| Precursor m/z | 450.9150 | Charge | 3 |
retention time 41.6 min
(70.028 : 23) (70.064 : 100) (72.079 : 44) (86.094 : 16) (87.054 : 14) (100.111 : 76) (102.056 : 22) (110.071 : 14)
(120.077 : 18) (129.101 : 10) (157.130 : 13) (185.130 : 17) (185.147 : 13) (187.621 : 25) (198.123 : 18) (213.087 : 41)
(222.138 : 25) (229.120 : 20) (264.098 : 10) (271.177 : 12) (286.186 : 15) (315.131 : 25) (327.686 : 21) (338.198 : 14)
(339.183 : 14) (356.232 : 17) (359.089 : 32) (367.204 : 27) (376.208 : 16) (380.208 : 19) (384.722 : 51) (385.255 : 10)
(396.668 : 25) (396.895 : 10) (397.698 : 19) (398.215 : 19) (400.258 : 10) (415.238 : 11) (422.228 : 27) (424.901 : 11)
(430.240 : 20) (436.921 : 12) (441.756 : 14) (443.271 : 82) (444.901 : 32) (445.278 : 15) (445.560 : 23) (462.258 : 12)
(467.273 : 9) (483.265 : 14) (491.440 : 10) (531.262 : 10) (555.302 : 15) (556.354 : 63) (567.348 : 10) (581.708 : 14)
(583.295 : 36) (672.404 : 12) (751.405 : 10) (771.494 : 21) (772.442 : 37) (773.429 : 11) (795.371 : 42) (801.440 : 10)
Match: HFLANPDLPK(carb)R - 0.35 / other - 0.65
Neutral mass: 1349.723 Da
Labelled peaks:
(70.028 : 23)[?] (70.064 : 100)[P immonium] (72.079 : 44)[?] (86.094 : 16)[L/I immonium] (87.054 : 14)[N immonium] (100.111 : 76)[?] (102.056 : 22)[?] (110.071 : 14)[H immonium]
(120.077 : 18)[F immonium] (129.101 : 10)[?] (157.130 : 13)[?] (185.130 : 17)[?] (185.147 : 13)[?] (187.621 : 25)[?] (198.123 : 18)[?] (213.087 : 41)[?]
(222.138 : 25)[y3^2+] (229.120 : 20)[?] (264.098 : 10)[?] (271.177 : 12)[?] (286.186 : 15)[?] (315.131 : 25)[?] (327.686 : 21)[y5-NH3^2+] (338.198 : 14)[?]
(339.183 : 14)[?] (356.232 : 17)[?] (359.089 : 32)[?] (367.204 : 27)[?] (376.208 : 16)[y6-NH3^2+] (380.208 : 19)[b3-H2O] (384.722 : 51)[y6^2+] (385.255 : 10)[?]
(396.668 : 25)[?] (396.895 : 10)[?] (397.698 : 19)[?] (398.215 : 19)[b3] (400.258 : 10)[?] (415.238 : 11)[?] (422.228 : 27)[?] (424.901 : 11)[?]
(430.240 : 20)[?] (436.921 : 12)[?] (441.756 : 14)[?] (443.271 : 82)[y3] (444.901 : 32)[precursor-H2O^3+] (445.278 : 15)[?] (445.560 : 23)[?] (462.258 : 12)[?]
(467.273 : 9)[?] (483.265 : 14)[?] (491.440 : 10)[?] (531.262 : 10)[?] (555.302 : 15)[a5] (556.354 : 63)[y4] (567.348 : 10)[?] (581.708 : 14)[?]
(583.295 : 36)[b5] (672.404 : 12)[?] (751.405 : 10)[y6-NH3] (771.494 : 21)[?] (772.442 : 37)[?] (773.429 : 11)[?] (795.371 : 42)[b7] (801.440 : 10)[?]

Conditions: Source species: Morus alba. The sample: material: suspension culture cells; extract: total protein, phenol extraction, tryptic digest. Enzyme used for proteolysis: trypsin. The instrument in this experiment was 6550 iFunnel Q-TOF LC/MS; ions were fragmented by CID.